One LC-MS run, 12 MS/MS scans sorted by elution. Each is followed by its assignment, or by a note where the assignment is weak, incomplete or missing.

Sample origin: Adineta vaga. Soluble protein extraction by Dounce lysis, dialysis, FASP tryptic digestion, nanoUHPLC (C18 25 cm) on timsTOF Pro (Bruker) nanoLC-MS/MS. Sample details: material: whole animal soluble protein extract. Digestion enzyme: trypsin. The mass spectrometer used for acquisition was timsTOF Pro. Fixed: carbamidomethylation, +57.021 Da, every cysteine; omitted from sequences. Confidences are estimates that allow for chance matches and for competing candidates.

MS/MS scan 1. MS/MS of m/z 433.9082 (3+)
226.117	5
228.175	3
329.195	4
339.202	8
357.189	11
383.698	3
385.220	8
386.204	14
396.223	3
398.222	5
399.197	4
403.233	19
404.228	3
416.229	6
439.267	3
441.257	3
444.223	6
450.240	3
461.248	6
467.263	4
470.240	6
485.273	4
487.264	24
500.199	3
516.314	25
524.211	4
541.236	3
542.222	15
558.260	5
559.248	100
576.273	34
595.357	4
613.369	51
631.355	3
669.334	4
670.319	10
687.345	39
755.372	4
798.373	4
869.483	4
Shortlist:
#1 RAESDKPLQGAK (99%)
Molecular formula: C54H94N18O19
Annotation:
226.117	5	?
228.175	3	?
329.195	4	a3
339.202	8	int. PLQ
357.189	11	b3
383.698	3	b7-H2O 2+
385.220	8	y4-H2O
386.204	14	y4-NH3
396.223	3	int. PLQG
398.222	5	?
399.197	4	?
403.233	19	y4
404.228	3	?
416.229	6	a4
439.267	3	?
441.257	3	?
444.223	6	b4
450.240	3	?
461.248	6	?
467.263	4	int. PLQGA
470.240	6	?
485.273	4	?
487.264	24	?
500.199	3	?
516.314	25	y5
524.211	4	?
541.236	3	b5-H2O
542.222	15	b5-NH3
558.260	5	?
559.248	100	b5
576.273	34	?
595.357	4	?
613.369	51	y6
631.355	3	?
669.334	4	b6-H2O
670.319	10	b6-NH3
687.345	39	b6
755.372	4	?
798.373	4	?
869.483	4	?

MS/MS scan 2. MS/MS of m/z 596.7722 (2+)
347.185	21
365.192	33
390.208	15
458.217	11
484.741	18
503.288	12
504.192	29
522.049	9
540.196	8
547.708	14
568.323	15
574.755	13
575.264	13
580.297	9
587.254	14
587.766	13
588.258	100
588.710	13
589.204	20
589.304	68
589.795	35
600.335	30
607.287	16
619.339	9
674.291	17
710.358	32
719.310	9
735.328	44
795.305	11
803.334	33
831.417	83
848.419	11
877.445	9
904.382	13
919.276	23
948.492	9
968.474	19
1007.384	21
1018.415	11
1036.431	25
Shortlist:
#1 RWDESETNR (99%)
Molecular formula: C48H73N17O19
Annotation:
347.185	21	?
365.192	33	?
390.208	15	y3
458.217	11	b3
484.741	18	?
503.288	12	?
504.192	29	?
522.049	9	?
540.196	8	?
547.708	14	?
568.323	15	?
574.755	13	?
575.264	13	?
580.297	9	?
587.254	14	b4
587.766	13	precursor-H2O 2+
588.258	100	precursor-NH3 2+
588.710	13	?
589.204	20	?
589.304	68	?
589.795	35	?
600.335	30	?
607.287	16	?
619.339	9	?
674.291	17	b5
710.358	32	?
719.310	9	?
735.328	44	y6
795.305	11	?
803.334	33	b6
831.417	83	?
848.419	11	?
877.445	9	?
904.382	13	b7
919.276	23	?
948.492	9	?
968.474	19	?
1007.384	21	?
1018.415	11	b8
1036.431	25	y8

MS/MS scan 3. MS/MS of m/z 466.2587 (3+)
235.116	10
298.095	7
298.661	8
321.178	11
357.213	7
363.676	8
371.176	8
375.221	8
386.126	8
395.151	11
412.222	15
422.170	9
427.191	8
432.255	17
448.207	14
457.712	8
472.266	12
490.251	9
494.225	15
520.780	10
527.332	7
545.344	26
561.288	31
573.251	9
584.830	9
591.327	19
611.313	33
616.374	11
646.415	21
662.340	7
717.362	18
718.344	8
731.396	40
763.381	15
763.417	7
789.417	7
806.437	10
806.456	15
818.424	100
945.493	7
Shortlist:
#1 DLKPHCVLLSSK (90%)
Molecular formula: C61H105N17O18S
Annotation:
235.116	10	?
298.095	7	?
298.661	8	?
321.178	11	y3
357.213	7	b3
363.676	8	?
371.176	8	?
375.221	8	?
386.126	8	?
395.151	11	?
412.222	15	?
422.170	9	?
427.191	8	?
432.255	17	?
448.207	14	?
457.712	8	?
472.266	12	?
490.251	9	?
494.225	15	?
520.780	10	y9 2+
527.332	7	?
545.344	26	?
561.288	31	?
573.251	9	?
584.830	9	y10 2+
591.327	19	b5
611.313	33	?
616.374	11	?
646.415	21	y6
662.340	7	?
717.362	18	?
718.344	8	?
731.396	40	?
763.381	15	?
763.417	7	?
789.417	7	y7-NH3
806.437	10	y7
806.456	15	?
818.424	100	?
945.493	7	b8-H2O

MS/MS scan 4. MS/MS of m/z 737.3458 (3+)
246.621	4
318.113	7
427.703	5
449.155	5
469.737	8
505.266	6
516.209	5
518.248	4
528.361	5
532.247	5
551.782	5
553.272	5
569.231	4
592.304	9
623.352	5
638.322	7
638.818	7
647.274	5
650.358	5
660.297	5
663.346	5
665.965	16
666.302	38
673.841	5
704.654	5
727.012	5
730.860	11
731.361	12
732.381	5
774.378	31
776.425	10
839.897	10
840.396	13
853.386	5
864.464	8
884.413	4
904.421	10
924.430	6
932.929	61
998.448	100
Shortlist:
#1 TLMGEMSNASSTHSLASVGSSR (99%)
Molecular formula: C87H148N28O35S2
Annotation:
246.621	4	?
318.113	7	int. MGE
427.703	5	?
449.155	5	int. MGEM
469.737	8	?
505.266	6	y5
516.209	5	?
518.248	4	?
528.361	5	?
532.247	5	b5
551.782	5	?
553.272	5	?
569.231	4	?
592.304	9	y6
623.352	5	?
638.322	7	y13 2+
638.818	7	y13 2+ M+1
647.274	5	?
650.358	5	?
660.297	5	?
663.346	5	y7
665.965	16	y20 3+
666.302	38	?
673.841	5	y14 2+
704.654	5	?
727.012	5	?
730.860	11	y15 2+
731.361	12	y15 2+ M+1
732.381	5	?
774.378	31	y16 2+
776.425	10	y8
839.897	10	y17 2+
840.396	13	y17 2+ M+1
853.386	5	b17 2+
864.464	8	?
884.413	4	?
904.421	10	y18 2+
924.430	6	y19-NH3 2+
932.929	61	y19 2+
998.448	100	y20 2+

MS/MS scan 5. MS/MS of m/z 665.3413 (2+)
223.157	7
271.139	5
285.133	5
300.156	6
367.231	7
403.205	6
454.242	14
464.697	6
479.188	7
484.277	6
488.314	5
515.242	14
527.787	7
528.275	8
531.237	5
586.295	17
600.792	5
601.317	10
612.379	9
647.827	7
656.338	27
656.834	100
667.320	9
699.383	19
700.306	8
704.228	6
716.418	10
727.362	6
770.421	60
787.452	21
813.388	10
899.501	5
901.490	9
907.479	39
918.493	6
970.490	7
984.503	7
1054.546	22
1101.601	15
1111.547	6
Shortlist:
#1 QFFHALTFYR (99%)
Molecular formula: C66H88N16O14
Annotation:
223.157	7	?
271.139	5	?
285.133	5	int. FH
300.156	6	?
367.231	7	?
403.205	6	?
454.242	14	y7 2+
464.697	6	?
479.188	7	?
484.277	6	?
488.314	5	?
515.242	14	?
527.787	7	?
528.275	8	?
531.237	5	?
586.295	17	y4
600.792	5	?
601.317	10	y9 2+
612.379	9	?
647.827	7	?
656.338	27	precursor-H2O 2+
656.834	100	precursor-NH3 2+
667.320	9	?
699.383	19	y5
700.306	8	?
704.228	6	?
716.418	10	?
727.362	6	b6-NH3
770.421	60	y6
787.452	21	?
813.388	10	?
899.501	5	?
901.490	9	?
907.479	39	y7
918.493	6	?
970.490	7	?
984.503	7	?
1054.546	22	y8
1101.601	15	?
1111.547	6	?

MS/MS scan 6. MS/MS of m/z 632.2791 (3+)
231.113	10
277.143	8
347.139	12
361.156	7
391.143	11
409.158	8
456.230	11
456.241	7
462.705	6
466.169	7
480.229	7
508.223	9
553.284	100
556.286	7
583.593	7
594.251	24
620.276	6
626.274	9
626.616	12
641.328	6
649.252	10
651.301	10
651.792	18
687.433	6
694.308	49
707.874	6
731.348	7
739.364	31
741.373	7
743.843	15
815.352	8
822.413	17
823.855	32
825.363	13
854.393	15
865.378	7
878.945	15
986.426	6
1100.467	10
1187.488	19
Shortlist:
#1 FTCMSVSDIDWPSHGR (90%)
Molecular formula: C81H119N23O26S2
Annotation:
231.113	10	b2-H2O
277.143	8	y5 2+
347.139	12	?
361.156	7	?
391.143	11	b3-H2O
409.158	8	b3
456.230	11	y4
456.241	7	?
462.705	6	?
466.169	7	?
480.229	7	?
508.223	9	?
553.284	100	y5
556.286	7	?
583.593	7	?
594.251	24	?
620.276	6	?
626.274	9	precursor-H2O 3+
626.616	12	?
641.328	6	?
649.252	10	?
651.301	10	?
651.792	18	?
687.433	6	?
694.308	49	?
707.874	6	?
731.348	7	?
739.364	31	y6
741.373	7	?
743.843	15	y13 2+
815.352	8	y14-NH3 2+
822.413	17	?
823.855	32	y14 2+
825.363	13	?
854.393	15	y7
865.378	7	y15-H2O 2+
878.945	15	?
986.426	6	?
1100.467	10	?
1187.488	19	?

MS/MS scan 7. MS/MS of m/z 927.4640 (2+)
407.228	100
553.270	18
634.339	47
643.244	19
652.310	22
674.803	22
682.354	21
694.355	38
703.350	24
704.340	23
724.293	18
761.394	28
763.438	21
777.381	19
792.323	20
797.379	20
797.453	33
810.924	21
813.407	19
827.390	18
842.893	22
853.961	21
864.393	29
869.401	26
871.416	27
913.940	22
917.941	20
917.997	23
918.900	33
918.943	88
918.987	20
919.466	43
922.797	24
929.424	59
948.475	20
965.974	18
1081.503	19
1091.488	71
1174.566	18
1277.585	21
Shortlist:
#1 KISFTSVYFENMPYK (90%)
Molecular formula: C88H128N18O24S
Annotation:
407.228	100	y3
553.270	18	?
634.339	47	?
643.244	19	?
652.310	22	y5
674.803	22	?
682.354	21	?
694.355	38	?
703.350	24	?
704.340	23	?
724.293	18	?
761.394	28	?
763.438	21	b7
777.381	19	?
792.323	20	?
797.379	20	?
797.453	33	?
810.924	21	?
813.407	19	?
827.390	18	?
842.893	22	?
853.961	21	?
864.393	29	?
869.401	26	?
871.416	27	?
913.940	22	?
917.941	20	?
917.997	23	?
918.900	33	?
918.943	88	precursor-NH3 2+
918.987	20	?
919.466	43	?
922.797	24	?
929.424	59	?
948.475	20	?
965.974	18	?
1081.503	19	?
1091.488	71	y8
1174.566	18	?
1277.585	21	y10

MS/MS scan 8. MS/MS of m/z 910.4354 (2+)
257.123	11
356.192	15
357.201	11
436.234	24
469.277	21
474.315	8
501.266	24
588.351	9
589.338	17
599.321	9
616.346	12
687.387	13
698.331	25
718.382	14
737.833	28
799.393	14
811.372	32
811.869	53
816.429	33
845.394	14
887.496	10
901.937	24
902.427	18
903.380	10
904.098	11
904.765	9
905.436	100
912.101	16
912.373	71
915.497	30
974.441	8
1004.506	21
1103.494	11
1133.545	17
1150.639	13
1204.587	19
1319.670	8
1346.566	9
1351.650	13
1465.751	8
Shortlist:
#1 VVFKDEQEFFDFNR (99%)
Molecular formula: C85H118N20O25
Annotation:
257.123	11	?
356.192	15	?
357.201	11	?
436.234	24	y3
469.277	21	?
474.315	8	b4
501.266	24	?
588.351	9	?
589.338	17	b5
599.321	9	?
616.346	12	?
687.387	13	?
698.331	25	y5
718.382	14	b6
737.833	28	y11 2+
799.393	14	?
811.372	32	y12 2+
811.869	53	y12 2+ M+1
816.429	33	?
845.394	14	y6
887.496	10	?
901.937	24	precursor-NH3 2+
902.427	18	?
903.380	10	?
904.098	11	?
904.765	9	?
905.436	100	?
912.101	16	?
912.373	71	?
915.497	30	?
974.441	8	y7
1004.506	21	?
1103.494	11	?
1133.545	17	?
1150.639	13	?
1204.587	19	?
1319.670	8	?
1346.566	9	y10
1351.650	13	?
1465.751	8	?

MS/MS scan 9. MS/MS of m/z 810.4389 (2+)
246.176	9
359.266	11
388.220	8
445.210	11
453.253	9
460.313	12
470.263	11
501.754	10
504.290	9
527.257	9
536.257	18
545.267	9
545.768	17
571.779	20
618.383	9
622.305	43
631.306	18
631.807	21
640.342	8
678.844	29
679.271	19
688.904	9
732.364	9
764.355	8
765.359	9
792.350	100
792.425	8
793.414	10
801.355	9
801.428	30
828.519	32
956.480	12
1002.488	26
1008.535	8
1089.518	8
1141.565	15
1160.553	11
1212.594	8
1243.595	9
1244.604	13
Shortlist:
#1 [Acetyl]-SDRDYLPLSATLVK (99%)
Molecular formula: C72H118N18O24
Annotation:
246.176	9	?
359.266	11	y3
388.220	8	?
445.210	11	b7 2+
453.253	9	?
460.313	12	y4
470.263	11	int. PLSAT
501.754	10	b8 2+
504.290	9	?
527.257	9	?
536.257	18	b9-H2O 2+
545.267	9	b9 2+
545.768	17	?
571.779	20	b10-H2O 2+
618.383	9	y6
622.305	43	b11-H2O 2+
631.306	18	b11 2+
631.807	21	b11 2+ M+1
640.342	8	?
678.844	29	b12-H2O 2+
679.271	19	b5
688.904	9	?
732.364	9	?
764.355	8	a6
765.359	9	?
792.350	100	b6
792.425	8	?
793.414	10	?
801.355	9	?
801.428	30	precursor-H2O 2+
828.519	32	y8
956.480	12	?
1002.488	26	b8
1008.535	8	?
1089.518	8	b9
1141.565	15	?
1160.553	11	b10
1212.594	8	?
1243.595	9	b11-H2O
1244.604	13	b11-H2O M+1

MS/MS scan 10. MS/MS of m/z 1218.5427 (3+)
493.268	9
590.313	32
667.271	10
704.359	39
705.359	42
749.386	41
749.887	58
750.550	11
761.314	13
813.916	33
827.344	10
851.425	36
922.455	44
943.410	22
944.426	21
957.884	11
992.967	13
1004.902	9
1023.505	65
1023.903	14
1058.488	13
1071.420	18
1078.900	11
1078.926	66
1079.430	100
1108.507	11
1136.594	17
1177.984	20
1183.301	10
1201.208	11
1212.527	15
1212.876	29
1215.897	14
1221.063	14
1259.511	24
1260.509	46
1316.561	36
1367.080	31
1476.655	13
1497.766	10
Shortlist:
#1 AEHVDDYLCTAFKM[Oxidation]NENQATYITAFNPSATSK (90%)
Molecular formula: C158H237N41O55S2
Annotation:
493.268	9	y5
590.313	32	y6
667.271	10	b6
704.359	39	y7
705.359	42	?
749.386	41	?
749.887	58	?
750.550	11	?
761.314	13	?
813.916	33	?
827.344	10	?
851.425	36	y8
922.455	44	y9
943.410	22	b8
944.426	21	?
957.884	11	?
992.967	13	?
1004.902	9	?
1023.505	65	y10
1023.903	14	?
1058.488	13	?
1071.420	18	?
1078.900	11	?
1078.926	66	?
1079.430	100	?
1108.507	11	?
1136.594	17	y11
1177.984	20	b20 2+
1183.301	10	?
1201.208	11	?
1212.527	15	?
1212.876	29	precursor-NH3 3+
1215.897	14	?
1221.063	14	?
1259.511	24	?
1260.509	46	?
1316.561	36	?
1367.080	31	?
1476.655	13	?
1497.766	10	?

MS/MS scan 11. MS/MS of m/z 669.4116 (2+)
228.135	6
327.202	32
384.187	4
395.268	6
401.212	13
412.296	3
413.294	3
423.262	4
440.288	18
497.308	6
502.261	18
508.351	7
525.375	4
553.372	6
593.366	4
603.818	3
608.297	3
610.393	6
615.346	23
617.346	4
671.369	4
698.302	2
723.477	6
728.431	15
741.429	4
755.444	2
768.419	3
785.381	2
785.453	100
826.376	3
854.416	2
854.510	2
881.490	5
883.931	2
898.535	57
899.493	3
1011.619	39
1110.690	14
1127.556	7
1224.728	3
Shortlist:
#1 INVLLGIITPER (70%)
#2 INVLLGLITPER (30%)
I/L variants: identical fragment masses.
Annotation (first sequence):
228.135	6	b2
327.202	32	b3
384.187	4	y3-NH3
395.268	6	?
401.212	13	y3
412.296	3	a4
413.294	3	?
423.262	4	b4-NH3
440.288	18	b4
497.308	6	y9-H2O 2+
502.261	18	y4
508.351	7	?
525.375	4	a5
553.372	6	b5
593.366	4	b6-NH3
603.818	3	?
608.297	3	?
610.393	6	b6
615.346	23	y5
617.346	4	?
671.369	4	?
698.302	2	?
723.477	6	b7
728.431	15	y6
741.429	4	?
755.444	2	?
768.419	3	y7-NH3
785.381	2	?
785.453	100	y7
826.376	3	?
854.416	2	?
854.510	2	?
881.490	5	?
883.931	2	?
898.535	57	y8
899.493	3	?
1011.619	39	y9
1110.690	14	y10
1127.556	7	?
1224.728	3	y11

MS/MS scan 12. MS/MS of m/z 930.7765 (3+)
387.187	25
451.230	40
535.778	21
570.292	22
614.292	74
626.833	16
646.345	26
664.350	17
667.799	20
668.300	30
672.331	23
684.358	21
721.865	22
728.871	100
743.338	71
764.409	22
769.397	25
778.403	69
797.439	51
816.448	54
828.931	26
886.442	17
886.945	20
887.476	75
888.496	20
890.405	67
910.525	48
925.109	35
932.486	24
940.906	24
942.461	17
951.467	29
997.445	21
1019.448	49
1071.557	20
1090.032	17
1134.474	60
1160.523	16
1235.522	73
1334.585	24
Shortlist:
#1 IKETPDLLCSLGEVTDEFEYFER (99%)
Molecular formula: C124H188N28O43S
Annotation:
387.187	25	int. SLGE
451.230	40	y3
535.778	21	b9 2+
570.292	22	b10-H2O 2+
614.292	74	y4
626.833	16	b11-H2O 2+
646.345	26	?
664.350	17	b12 2+
667.799	20	y10 2+
668.300	30	y10 2+ M+1
672.331	23	?
684.358	21	b6
721.865	22	?
728.871	100	b13 2+
743.338	71	y5
764.409	22	?
769.397	25	b14-H2O 2+
778.403	69	b14 2+
797.439	51	b7
816.448	54	?
828.931	26	b15 2+
886.442	17	b16 2+
886.945	20	b16 2+ M+1
887.476	75	?
888.496	20	?
890.405	67	y6
910.525	48	b8
925.109	35	precursor-NH3 3+
932.486	24	?
940.906	24	y15 2+
942.461	17	?
951.467	29	?
997.445	21	y16 2+
1019.448	49	y7
1071.557	20	?
1090.032	17	?
1134.474	60	y8
1160.523	16	?
1235.522	73	y9
1334.585	24	y10